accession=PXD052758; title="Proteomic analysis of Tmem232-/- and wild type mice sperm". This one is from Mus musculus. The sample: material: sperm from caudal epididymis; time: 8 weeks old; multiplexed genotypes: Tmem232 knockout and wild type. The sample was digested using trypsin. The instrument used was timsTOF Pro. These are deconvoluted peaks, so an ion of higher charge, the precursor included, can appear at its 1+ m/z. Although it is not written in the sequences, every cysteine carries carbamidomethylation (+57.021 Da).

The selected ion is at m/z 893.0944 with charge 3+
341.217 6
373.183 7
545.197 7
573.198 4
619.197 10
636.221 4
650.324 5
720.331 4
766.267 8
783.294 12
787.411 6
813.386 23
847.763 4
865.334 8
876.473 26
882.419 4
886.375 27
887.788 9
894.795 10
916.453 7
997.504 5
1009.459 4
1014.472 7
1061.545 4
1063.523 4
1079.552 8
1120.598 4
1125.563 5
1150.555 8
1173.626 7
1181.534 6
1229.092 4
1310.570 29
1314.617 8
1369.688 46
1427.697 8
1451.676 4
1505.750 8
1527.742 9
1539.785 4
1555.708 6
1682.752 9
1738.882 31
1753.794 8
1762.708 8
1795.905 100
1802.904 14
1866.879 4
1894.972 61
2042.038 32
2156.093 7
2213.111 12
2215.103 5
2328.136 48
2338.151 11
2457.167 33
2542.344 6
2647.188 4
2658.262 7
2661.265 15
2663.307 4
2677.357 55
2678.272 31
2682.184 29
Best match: GYEN[Deamidated]GNFVGPTIISNVKPSMTCYK
Estimated probability: 0.95
Modifications: deamidation on N4; Formula: C118H181N29O38S2; Theoretical neutral mass: 2676.2564 Da; Precursor error: +1.9 ppm; Explained intensity: 46%; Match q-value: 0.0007; Protein's organism: Mus musculus; Stretches of unproven order: G1-Y2, P10-I12, S14-V16, P18-K24
Fragment ions: 619.197 b6-NH3 | 636.221 b6 | 766.267 b7-NH3 | 783.294 b7 | 865.334 b8-NH3 | 886.375 y7 | 1014.472 y8 | 1229.092 y22++ | 1314.617 y11 | 1427.697 y12 | 1738.882 y15 | 1795.905 y16 | 1894.972 y17 | 2042.038 y18 | 2156.093 y19 | 2213.111 y20 | 2328.136 y21 | 2457.167 y22